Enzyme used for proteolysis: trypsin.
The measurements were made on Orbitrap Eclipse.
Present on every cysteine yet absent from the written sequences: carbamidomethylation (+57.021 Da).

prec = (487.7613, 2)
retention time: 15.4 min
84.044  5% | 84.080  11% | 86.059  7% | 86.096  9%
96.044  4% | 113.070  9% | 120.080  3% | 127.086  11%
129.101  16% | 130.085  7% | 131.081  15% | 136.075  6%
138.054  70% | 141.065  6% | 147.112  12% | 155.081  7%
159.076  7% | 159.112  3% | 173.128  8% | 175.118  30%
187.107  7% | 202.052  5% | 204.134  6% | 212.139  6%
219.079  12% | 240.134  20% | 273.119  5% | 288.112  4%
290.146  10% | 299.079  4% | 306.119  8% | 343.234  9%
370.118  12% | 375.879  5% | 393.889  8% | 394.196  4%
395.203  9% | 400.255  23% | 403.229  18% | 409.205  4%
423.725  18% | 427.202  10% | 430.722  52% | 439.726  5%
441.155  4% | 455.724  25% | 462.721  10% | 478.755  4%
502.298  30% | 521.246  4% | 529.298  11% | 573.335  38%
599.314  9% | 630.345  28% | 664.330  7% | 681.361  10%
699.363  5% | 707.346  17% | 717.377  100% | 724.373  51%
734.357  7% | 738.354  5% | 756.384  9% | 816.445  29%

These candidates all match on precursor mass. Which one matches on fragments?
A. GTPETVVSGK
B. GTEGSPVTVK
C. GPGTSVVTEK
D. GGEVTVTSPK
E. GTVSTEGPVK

Candidate E. Matched b and y fragment ions: 4 for A, 3 for B, 3 for C, 1 for D and 8 for E.

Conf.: 99%
Fragment matches:
immonium E-H2O 84.04
immonium K-NH3 84.08
y1-H2O 129.10
y1-NH3 130.09
a2 131.08
b2-H2O 141.07
y1 147.11
b2 159.08
b3-H2O 240.13
y3 343.23
y4 400.26
precursor-H2O 2+ 478.76
y5 529.30
y6 630.35
y7-H2O 699.36
y7 717.38
y8 816.45